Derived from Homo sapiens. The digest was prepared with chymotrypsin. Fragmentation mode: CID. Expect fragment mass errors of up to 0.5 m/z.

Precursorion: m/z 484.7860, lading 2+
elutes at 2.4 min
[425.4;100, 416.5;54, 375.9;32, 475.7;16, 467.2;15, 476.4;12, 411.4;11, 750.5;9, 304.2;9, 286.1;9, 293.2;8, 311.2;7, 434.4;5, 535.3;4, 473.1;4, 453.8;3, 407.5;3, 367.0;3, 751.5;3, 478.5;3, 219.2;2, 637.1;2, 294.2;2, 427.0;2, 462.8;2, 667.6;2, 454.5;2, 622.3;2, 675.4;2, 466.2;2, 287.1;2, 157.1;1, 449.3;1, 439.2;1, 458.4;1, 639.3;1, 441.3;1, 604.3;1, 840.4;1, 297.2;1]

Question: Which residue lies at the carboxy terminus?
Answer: That is threonine (T).

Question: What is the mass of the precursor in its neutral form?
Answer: 967.557 Da, calculated as (m/z − 1.00728) × 2.

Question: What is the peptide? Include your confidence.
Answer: HRLQSKVT
Confidence: 99%

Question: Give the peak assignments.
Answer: {"y2": 219.2, "b2": 294.2, "b6²⁺": 375.9, "y7²⁺": 416.5, "b7²⁺": 425.4, "y4": 434.4, "p-H2O²⁺": 475.7, "b4": 535.3, "b5": 622.3, "b6": 750.5, "b6 13C": 751.5}